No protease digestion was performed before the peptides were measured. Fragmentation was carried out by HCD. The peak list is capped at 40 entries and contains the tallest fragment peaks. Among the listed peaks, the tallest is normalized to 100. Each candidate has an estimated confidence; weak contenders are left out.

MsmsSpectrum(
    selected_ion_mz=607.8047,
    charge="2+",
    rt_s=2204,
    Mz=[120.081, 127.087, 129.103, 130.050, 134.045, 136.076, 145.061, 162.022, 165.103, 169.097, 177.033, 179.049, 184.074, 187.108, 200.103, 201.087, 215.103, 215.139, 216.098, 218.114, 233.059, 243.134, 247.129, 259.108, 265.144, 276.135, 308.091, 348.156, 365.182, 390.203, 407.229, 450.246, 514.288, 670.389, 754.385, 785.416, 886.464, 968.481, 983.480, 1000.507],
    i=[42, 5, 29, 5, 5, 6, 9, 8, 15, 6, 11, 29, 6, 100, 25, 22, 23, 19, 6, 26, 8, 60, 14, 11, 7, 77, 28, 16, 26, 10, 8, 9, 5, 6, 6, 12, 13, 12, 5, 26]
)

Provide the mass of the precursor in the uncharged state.
Mass (neutral) 1213.595 Da, computed as (m/z − 1.00728) × 2.

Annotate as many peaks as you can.
134.045 (y1), 187.108 (a2), 215.103 (b2), 247.129 (y2), 514.288 (y5), 670.389 (y6), 785.416 (y7), 886.464 (y8), 968.481 (b9), 983.480 (y9-NH3), 1000.507 (y9)

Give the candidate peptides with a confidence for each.
- DVNTDRPGLLD, firm

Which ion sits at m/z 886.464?
The peak at m/z 886.464 is the ion y8, which here means the last 8 residues (TDRPGLLD), charge 1+.